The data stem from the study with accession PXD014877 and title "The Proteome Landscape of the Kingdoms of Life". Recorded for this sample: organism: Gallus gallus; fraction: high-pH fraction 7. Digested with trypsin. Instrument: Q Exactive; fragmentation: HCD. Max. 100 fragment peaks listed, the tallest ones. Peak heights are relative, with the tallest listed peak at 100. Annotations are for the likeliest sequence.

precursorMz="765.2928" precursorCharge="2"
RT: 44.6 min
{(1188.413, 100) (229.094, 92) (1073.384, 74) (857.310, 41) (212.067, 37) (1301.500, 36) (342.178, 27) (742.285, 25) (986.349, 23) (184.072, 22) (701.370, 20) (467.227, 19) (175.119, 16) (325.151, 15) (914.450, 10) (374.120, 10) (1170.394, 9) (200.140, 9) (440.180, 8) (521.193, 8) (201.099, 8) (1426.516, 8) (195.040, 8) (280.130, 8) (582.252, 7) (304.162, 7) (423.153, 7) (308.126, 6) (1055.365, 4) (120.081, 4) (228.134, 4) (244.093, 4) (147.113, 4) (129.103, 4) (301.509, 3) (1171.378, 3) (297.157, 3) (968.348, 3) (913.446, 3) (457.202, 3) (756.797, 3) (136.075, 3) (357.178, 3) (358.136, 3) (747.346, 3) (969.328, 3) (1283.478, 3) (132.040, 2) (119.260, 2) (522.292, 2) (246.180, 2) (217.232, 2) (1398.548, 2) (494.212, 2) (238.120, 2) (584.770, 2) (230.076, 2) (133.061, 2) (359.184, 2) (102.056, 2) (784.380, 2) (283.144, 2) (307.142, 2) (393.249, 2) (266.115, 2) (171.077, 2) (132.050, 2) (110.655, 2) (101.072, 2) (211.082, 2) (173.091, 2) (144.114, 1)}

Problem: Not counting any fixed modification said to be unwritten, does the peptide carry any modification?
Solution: Yes, it bears carbamidomethylation on C8.

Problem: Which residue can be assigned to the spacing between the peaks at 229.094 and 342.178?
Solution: Observed 113.084, residue mass 113.084, matched to leucine or isoleucine (L/I).

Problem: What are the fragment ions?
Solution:
imm. E: 102.056
imm. Y: 136.075
y1: 175.119
NL-CO internal: 200.140
a2: 201.099
b2-H2O: 211.082
b2-NH3: 212.067
NL internal: 228.134
b2: 229.094
y2: 304.162
b3-NH3: 325.151
b3: 342.178
b4-NH3: 440.180
b4: 457.202
y3: 467.227
y4: 582.252
y5: 742.285
y6: 857.310
y7-H2O: 968.348
y7-NH3: 969.328
y7: 986.349
y8-H2O: 1055.365
y8: 1073.384
y9-H2O: 1170.394
y9-NH3: 1171.378
y9: 1188.413
y10-H2O: 1283.478
y10: 1301.500

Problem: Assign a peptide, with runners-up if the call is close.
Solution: {"NNLDSEDC[+57.0215]DYER": 0.99}

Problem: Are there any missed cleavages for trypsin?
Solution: Zero missed sites.

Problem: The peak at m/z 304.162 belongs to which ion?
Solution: Peak at m/z 304.162, assigned y2: the last 2 residues (ER), charge 1+.

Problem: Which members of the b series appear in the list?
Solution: b2, b3 and b4.

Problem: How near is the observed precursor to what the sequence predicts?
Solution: m/z (calc) = 765.2941; error = -1.7 ppm.